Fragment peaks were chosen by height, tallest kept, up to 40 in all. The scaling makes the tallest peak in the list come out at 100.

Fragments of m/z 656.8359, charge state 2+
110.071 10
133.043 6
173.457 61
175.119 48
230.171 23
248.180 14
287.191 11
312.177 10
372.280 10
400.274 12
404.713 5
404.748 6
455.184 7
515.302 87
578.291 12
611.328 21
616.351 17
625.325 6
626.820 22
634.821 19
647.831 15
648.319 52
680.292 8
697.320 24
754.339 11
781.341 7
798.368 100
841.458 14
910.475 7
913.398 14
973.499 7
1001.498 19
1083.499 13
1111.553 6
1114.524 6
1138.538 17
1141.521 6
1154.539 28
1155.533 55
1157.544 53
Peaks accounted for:
  110.071 imm(H)
  133.043 imm(C(cam))
  175.119 y1
  230.171 tag ion
  287.191 b1
  312.177 y2
  372.280 a2
  400.274 b2
  455.184 y3-NH3
  515.302 b3
  616.351 b4
  647.831 precursor-H2O++
  648.319 precursor-NH3++
  680.292 y5-NH3
  697.320 y5
  781.341 y6-NH3
  798.368 y6
  841.458 b6
  913.398 y7
  973.499 a7
  1001.498 b7
  1138.538 b8
Sequences that fit: {"[+229.1629]-GIDTPQC[+57.0215]HR": "99%"}
Modified residues: a TMT 6/10/11-plex tag on the N-terminus and carbamidomethylation on C7
Calculated mass: 1311.6557 Da
Mass error: +1.2 ppm
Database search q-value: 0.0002
From protein: Laminin subunit beta-2 (LAMB2, P55268)
Protein positions: 1149-1157
Protein's organism: Homo sapiens
Measured neutral mass: 1311.657 Da

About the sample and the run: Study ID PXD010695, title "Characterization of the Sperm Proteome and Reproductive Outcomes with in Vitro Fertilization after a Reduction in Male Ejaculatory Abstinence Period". Organism(s): Homo sapiens. Recorded for this sample: material: sperm from semen; clinical group: normal. enzyme=trypsin. Instrument and fragmentation method: Orbitrap Fusion, HCD.